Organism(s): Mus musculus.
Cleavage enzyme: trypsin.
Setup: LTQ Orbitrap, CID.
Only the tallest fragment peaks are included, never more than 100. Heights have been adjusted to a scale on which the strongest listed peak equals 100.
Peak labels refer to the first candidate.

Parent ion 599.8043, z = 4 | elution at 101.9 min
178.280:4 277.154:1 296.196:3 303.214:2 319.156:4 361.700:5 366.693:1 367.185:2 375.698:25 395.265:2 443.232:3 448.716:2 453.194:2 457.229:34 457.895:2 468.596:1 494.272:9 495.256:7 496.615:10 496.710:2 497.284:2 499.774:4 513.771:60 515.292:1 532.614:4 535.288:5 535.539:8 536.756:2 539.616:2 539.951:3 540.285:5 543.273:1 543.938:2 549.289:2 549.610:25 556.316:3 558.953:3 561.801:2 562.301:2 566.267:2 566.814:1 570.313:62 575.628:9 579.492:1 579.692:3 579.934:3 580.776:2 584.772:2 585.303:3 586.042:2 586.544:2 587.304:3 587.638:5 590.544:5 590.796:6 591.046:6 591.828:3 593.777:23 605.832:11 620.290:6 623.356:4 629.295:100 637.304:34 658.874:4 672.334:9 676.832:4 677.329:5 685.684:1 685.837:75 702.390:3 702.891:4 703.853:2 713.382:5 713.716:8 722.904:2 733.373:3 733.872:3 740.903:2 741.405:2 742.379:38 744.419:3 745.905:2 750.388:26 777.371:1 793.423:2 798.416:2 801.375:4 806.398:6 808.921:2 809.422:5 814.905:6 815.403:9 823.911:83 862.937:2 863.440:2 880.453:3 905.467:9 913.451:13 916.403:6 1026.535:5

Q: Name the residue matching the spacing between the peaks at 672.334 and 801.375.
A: The gap amounts to 129.041; the matching residue is glutamate (E) at residue mass 129.043.

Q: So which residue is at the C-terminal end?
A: Lysine (K)

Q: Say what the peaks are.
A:
* 585.30 = y4
* 672.33 = y5 +S
* 801.38 = y6 +E
* 916.40 = y7 +D
* 536.76 = y8^2 +R
* 593.78 = y9^2 +N
* 629.30 = y10^2 +A
* 685.84 = y11^2 +L
* 742.38 = y12^2 +L
* 495.26 = y12^3
* 823.91 = y13^2 +Y
* 549.61 = y13^3
* 880.45 = y14^2 +I
* 587.30 = y14^3
* 566.27 = b5
* 637.30 = b6 +A
* 319.16 = b6^2
* 750.39 = b7 +I
* 375.70 = b7^2
* 913.45 = b8 +Y
* 457.23 = b8^2
* 1026.54 = b9 +L
* 513.77 = b9^2
* 570.31 = b10^2 +L
* 605.83 = b11^2 +A
* 740.90 = b13^2 +NR
* 494.27 = b13^3
* 798.42 = b14^2 +D
* 532.61 = b14^3
* 862.94 = b15^2 +E
* 575.63 = b15^3
* 277.15 = y2-NH3
* 584.77 = y9-H2O^2
* 676.83 = y11-H2O^2
* 677.33 = y11-NH3^2
* 733.87 = y12-NH3^2
* 814.91 = y13-H2O^2
* 815.40 = y13-NH3^2
* 366.69 = b7-H2O^2
* 367.19 = b7-NH3^2
* 448.72 = b8-NH3^2
* 561.80 = b10-NH3^2
* 562.30 = b10-NH3^2 iso1
* 587.64 = y14^3 iso1
* 741.41 = b13^2 iso1
* 863.44 = b15^2 iso1

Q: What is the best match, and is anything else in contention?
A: NHVSQAIYLLANRDESYQFK
Confidence: near certain

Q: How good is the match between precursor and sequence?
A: Calc. m/z 599.8053, error -1.7 ppm.

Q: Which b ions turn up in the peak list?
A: b5, b6, b7, b8, b9, b10, b11, b13, b14 and b15.

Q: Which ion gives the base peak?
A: The ion y10^2 accounts for m/z 629.295: the last 10 residues (ANRDESYQFK), charge 2+.

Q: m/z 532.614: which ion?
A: The peak at m/z 532.614 is the ion b14^3, which here means the first 14 residues (NHVSQAIYLLANRD), charge 3+.